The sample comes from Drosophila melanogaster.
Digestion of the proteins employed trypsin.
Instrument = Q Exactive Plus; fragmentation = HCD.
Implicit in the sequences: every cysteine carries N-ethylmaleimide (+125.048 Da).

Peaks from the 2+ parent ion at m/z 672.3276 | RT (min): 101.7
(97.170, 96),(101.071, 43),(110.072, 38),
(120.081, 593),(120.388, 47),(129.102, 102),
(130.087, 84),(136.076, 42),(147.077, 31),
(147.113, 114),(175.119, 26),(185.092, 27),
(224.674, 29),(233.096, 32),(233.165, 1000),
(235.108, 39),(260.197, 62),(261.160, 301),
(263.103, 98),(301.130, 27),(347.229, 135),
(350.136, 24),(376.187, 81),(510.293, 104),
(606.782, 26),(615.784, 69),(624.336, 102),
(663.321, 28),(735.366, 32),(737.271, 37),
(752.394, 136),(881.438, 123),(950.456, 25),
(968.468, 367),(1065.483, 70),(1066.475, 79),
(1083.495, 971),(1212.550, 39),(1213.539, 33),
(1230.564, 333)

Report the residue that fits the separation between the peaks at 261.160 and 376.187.
The interval measures 115.027 and matches aspartate (D), residue mass 115.027.

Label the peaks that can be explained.
147.113: y1
260.197: y2
347.229: y3
510.293: y4
624.336: y5
752.394: y6
881.438: y7
968.468: y8
1083.495: y9
1230.564: y10
615.784: y10++
261.160: b2
376.187: b3
129.102: y1-H2O
130.087: y1-NH3
735.366: y6-NH3
950.456: y8-H2O
1065.483: y9-H2O
1066.475: y9-NH3
1212.550: y10-H2O
1213.539: y10-NH3
606.782: y10-H2O++
233.165: a2
663.321: parent-H2O++
235.108: internal-FD-CO
263.103: internal-FD
350.136: internal-FDS
101.071: Q immonium
120.081: F immonium
136.076: Y immonium

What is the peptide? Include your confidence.
IFDSEQNYSIK 0.99

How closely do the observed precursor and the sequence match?
The deviation from the calculated m/z of 672.3275 is +0.1 ppm.

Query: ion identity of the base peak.
The ion observed at m/z 233.165 is a2. It represents the first 2 residues (IF), charge 1+, minus CO.

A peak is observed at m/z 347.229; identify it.
Peak at m/z 347.229, assigned y3: the last 3 residues (SIK), charge 1+.

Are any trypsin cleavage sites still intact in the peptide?
None were missed.